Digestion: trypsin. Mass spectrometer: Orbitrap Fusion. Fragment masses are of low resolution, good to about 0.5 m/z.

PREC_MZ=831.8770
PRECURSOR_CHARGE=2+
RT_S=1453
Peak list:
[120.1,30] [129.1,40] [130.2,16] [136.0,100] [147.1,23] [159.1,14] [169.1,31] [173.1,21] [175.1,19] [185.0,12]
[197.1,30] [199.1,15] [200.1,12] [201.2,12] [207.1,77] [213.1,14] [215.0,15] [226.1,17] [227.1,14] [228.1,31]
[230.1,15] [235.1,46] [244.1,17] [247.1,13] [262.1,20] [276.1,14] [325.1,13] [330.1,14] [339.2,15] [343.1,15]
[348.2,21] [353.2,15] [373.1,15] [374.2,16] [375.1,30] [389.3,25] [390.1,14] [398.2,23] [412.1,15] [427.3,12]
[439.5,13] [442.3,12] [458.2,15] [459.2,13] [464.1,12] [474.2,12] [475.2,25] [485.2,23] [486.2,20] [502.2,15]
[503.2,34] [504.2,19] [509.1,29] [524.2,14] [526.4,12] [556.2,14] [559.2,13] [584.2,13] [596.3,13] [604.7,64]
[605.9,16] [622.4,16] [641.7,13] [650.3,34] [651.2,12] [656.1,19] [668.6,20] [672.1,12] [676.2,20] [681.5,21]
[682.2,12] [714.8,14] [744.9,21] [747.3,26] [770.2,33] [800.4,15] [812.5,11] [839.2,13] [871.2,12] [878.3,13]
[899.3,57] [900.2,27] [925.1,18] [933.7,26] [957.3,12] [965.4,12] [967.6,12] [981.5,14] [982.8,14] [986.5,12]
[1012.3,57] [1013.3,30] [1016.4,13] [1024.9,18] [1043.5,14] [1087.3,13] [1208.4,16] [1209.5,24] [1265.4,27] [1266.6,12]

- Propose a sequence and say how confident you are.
  AYYGPVIENFSC(cam)DK (0.99)

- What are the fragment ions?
    147.1 y1
  262.1 y2
  509.1 y4
  656.1 y5
  770.2 y6
  899.3 y7
  1012.3 y8
  556.2 y9++
  1208.4 y10
  604.7 y10++
  1265.4 y11
  714.8 y12++
  235.1 b2
  398.2 b3
  651.2 b6
  129.1 y1-H2O
  244.1 y2-H2O
  207.1 a2
  524.2 a5
  120.1 immonium F
  136.0 immonium Y
  900.2 y7 iso1
  1013.3 y8 iso1
  1266.6 y11 iso1